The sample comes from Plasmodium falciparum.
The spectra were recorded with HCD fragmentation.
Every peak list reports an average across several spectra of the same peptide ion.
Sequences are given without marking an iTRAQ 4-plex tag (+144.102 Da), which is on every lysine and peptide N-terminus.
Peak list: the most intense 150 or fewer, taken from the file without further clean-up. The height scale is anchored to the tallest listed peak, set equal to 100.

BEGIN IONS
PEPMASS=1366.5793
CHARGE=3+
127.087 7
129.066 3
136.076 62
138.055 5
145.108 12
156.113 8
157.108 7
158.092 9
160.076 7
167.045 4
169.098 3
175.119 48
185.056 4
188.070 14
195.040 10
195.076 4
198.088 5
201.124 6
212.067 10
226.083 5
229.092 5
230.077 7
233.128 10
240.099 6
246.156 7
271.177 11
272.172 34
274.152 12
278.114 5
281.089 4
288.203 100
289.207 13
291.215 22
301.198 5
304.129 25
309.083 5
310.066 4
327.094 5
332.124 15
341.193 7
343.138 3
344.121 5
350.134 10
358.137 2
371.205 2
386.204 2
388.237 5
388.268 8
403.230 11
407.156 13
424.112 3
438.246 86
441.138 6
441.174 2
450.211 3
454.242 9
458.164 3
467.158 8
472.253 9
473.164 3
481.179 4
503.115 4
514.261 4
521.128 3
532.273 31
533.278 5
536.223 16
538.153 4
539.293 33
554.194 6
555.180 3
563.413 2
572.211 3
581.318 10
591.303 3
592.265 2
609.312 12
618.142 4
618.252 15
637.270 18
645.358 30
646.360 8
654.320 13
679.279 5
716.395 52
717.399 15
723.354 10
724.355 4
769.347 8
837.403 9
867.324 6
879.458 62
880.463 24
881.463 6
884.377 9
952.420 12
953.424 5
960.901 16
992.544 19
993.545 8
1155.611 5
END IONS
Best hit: EPTHNNDNNNDNNNNDNNNDNNYNYIYAIEDIR, confident
Modified residues: only the fixed ones | Share of listed intensity explained: 56% | Bonds covered: 16 of 32
Peak identities:
175.119  y1 +R
288.203  y2 +I
403.230  y3 +D
532.273  y4 +E
645.358  y5 +I
716.395  y6 +A
879.458  y7 +Y
992.544  y8 +I
1155.611  y9 +Y
274.152  b1 +E
371.205  b2 +P
472.253  b3 +T
609.312  b4 +H
723.354  b5 +N
837.403  b6 +N
952.420  b7 +D
157.108  y1-H2O
158.092  y1-NH3
271.177  y2-NH3
386.204  y3-NH3
514.261  y4-H2O
454.242  b3-H2O
591.303  b4-H2O
246.156  a1
581.318  a4
229.092  internal-NN
230.077  internal-ND
278.114  internal-NY
343.138  internal-NNN
344.121  internal-NND
441.174  internal-YNY
450.211  internal-PTHN
458.164  internal-NNDN
481.179  internal-HNND
679.279  internal-PTHNND
136.076  immonium Y
145.108  cleaved tag
289.207  y2 isotope
533.278  y4 isotope
646.360  y5 isotope
717.399  y6 isotope
724.355  b5 isotope
880.463  y7 isotope
881.463  y7 2nd isotope
953.424  b7 isotope
993.545  y8 isotope